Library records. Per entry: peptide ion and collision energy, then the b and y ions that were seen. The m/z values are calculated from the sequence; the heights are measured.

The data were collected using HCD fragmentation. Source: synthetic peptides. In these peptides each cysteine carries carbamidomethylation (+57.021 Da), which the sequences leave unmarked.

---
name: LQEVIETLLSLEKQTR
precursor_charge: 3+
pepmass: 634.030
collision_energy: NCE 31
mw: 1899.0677
mz_values: [175.119, 242.150, 276.167, 371.193, 387.727, 404.225, 431.243, 470.261, 487.785, 532.320, 544.327, 594.851, 659.372, 661.363, 715.914, 765.448, 774.447, 813.435, 829.970, 861.479, 863.485, 893.999, 974.563, 1087.647, 1188.695, 1317.737, 1430.821]
intensity_values: [50, 667, 52, 246, 9, 117, 78, 52, 100, 172, 86, 280, 469, 231, 744, 391, 200, 10, 999, 795, 30, 129, 554, 180, 213, 162, 41]
annotation: ["y1", "b2", "y2", "b3", "y6++", "y3", "y7++", "b4", "y8++", "y4", "y9++", "y10++", "y11++", "y5", "y12++", "y13++", "y6", "b7", "y14++", "y7", "b15++", "y15++", "y8", "y9", "y10", "y11", "y12"]

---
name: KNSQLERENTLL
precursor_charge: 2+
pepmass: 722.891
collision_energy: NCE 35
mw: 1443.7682
mz_values: [132.102, 243.145, 245.186, 330.177, 428.735, 458.236, 493.257, 550.278, 571.320, 600.802, 657.344, 745.420, 856.464, 874.463, 985.506, 987.547, 1099.549, 1115.605, 1200.597, 1202.638, 1316.680]
intensity_values: [88, 318, 166, 57, 37, 58, 94, 358, 54, 452, 263, 330, 162, 419, 72, 431, 132, 239, 95, 999, 782]
annotation: ["y1", "b2", "y2", "b3", "b7++", "b4", "b8++", "b9++", "b5", "b10++", "b11++", "y6", "b7", "y7", "b8", "y8", "b9", "y9", "b10", "y10", "y11"]

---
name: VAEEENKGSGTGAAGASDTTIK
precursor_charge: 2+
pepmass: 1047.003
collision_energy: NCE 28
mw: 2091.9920
mz_values: [147.113, 171.113, 260.197, 429.198, 462.292, 664.351, 711.365, 768.387, 792.410, 800.378, 832.908, 863.447, 897.429, 917.409, 944.432, 961.951, 991.505, 1102.501, 1149.575, 1230.560, 1236.607, 1293.628, 1301.597, 1421.723, 1429.655, 1631.714]
intensity_values: [97, 56, 151, 113, 281, 139, 142, 105, 278, 152, 198, 226, 323, 108, 121, 314, 114, 121, 304, 157, 227, 999, 140, 131, 120, 248]
annotation: ["y1", "b2", "y2", "b4", "y4", "y6", "y16++", "y17++", "y8", "b7", "y18++", "y9", "y19++", "b20++", "b9", "y20++", "y11", "b11", "y13", "b13", "y14", "y15", "b14", "y16", "b16", "b18"]

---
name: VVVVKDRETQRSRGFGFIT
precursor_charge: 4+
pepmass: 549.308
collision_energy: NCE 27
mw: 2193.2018
mz_values: [120.066, 199.144, 233.150, 298.213, 518.943, 557.285, 599.983, 633.006, 635.339, 654.694, 666.029, 692.388, 699.052, 699.397, 699.860, 777.910]
intensity_values: [66, 85, 7, 10, 10, 9, 28, 127, 12, 64, 999, 98, 244, 316, 7, 8]
annotation: ["y1", "b2", "y2", "b3", "y13+++", "y14+++", "y15+++", "y16+++", "y11++", "b17+++", "y17+++", "b18+++", "y18+++", "b12++", "y12++", "y13++"]

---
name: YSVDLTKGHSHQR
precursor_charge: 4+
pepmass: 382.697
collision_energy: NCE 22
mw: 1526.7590
mz_values: [175.119, 220.622, 251.103, 264.138, 303.178, 317.502, 332.667, 355.197, 361.178, 393.539, 425.226, 426.562, 440.236, 455.573, 465.198, 475.749, 501.256, 527.268, 532.291, 589.805, 639.339, 664.327, 721.349, 849.444]
intensity_values: [16, 6, 60, 43, 25, 6, 5, 109, 44, 100, 80, 303, 33, 794, 16, 177, 4, 33, 164, 999, 13, 12, 44, 5]
annotation: ["y1", "y3++", "b2", "y4++", "y2", "y8+++", "y5++", "y9+++", "y6++", "y10+++", "y7++", "y11+++", "y3", "y12+++", "b4", "y8++", "b9++", "y4", "y9++", "y10++", "y11++", "y5", "y6", "y7"]

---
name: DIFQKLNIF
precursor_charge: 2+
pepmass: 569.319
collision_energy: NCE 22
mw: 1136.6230
mz_values: [166.086, 229.118, 279.170, 376.187, 393.213, 430.237, 455.263, 486.779, 504.245, 506.297, 511.805, 632.340, 634.392, 745.424, 762.451, 859.467, 909.519, 972.551]
intensity_values: [490, 519, 282, 138, 53, 156, 999, 272, 65, 34, 18, 36, 201, 153, 289, 588, 746, 376]
annotation: ["y1", "b2", "y2", "b3", "y3", "b7++", "y7++", "b8++", "b4", "y4", "y8++", "b5", "y5", "b6", "y6", "b7", "y7", "b8"]

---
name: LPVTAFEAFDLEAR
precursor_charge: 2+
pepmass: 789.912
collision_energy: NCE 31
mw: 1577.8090
mz_values: [175.119, 211.144, 246.156, 310.213, 375.199, 411.260, 482.297, 488.283, 549.267, 603.310, 629.366, 733.370, 750.378, 758.408, 821.415, 829.445, 950.458, 976.514, 1091.541, 1097.526, 1168.563, 1204.625, 1269.611, 1368.679, 1465.732]
intensity_values: [87, 581, 249, 165, 49, 130, 84, 369, 13, 96, 31, 173, 208, 29, 444, 20, 487, 7, 17, 834, 564, 4, 999, 396, 65]
annotation: ["y1", "b2", "y2", "b3", "y3", "b4", "b5", "y4", "y9++", "y5", "b6", "y13++", "y6", "b7", "y7", "b8", "y8", "b9", "b10", "y9", "y10", "b11", "y11", "y12", "y13"]